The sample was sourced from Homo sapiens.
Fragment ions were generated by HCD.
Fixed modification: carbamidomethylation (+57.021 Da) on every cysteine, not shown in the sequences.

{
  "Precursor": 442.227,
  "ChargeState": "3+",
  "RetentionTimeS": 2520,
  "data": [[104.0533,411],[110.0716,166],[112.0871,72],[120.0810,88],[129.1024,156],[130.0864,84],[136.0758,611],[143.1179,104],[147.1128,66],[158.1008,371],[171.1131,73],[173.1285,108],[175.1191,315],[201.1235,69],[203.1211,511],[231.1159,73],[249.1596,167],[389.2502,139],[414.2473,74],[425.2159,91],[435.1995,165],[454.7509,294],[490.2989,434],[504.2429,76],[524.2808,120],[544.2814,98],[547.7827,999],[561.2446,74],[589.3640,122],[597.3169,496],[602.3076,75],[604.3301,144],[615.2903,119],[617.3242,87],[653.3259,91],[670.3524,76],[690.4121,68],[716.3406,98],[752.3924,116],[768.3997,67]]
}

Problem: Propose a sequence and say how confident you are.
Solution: MVADRVEVYSR (firm, 99%)

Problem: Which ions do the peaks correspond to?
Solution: 175.1191 y1, 425.2159 y3, 524.2808 y4, 653.3259 y5, 752.3924 y6, 454.7509 y7++, 547.7827 y9++, 597.3169 y10++, 231.1159 b2, 203.1211 a2, 143.1179 internal VA-CO, 171.1131 internal VA, 104.0533 immonium M, 112.0871 immonium R-NH3, 136.0758 immonium Y

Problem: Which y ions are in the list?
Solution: y1, y3, y4, y5, y6, y7, y9 and y10.

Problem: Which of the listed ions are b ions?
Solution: b2.

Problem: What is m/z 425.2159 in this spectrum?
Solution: The ion y3 gives the peak at m/z 425.2159; it corresponds to the last 3 residues (YSR), charge 1+.

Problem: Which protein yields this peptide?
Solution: Heat shock protein 75 kDa, mitochondrial (TRAP1, Q12931), residues 210 to 220.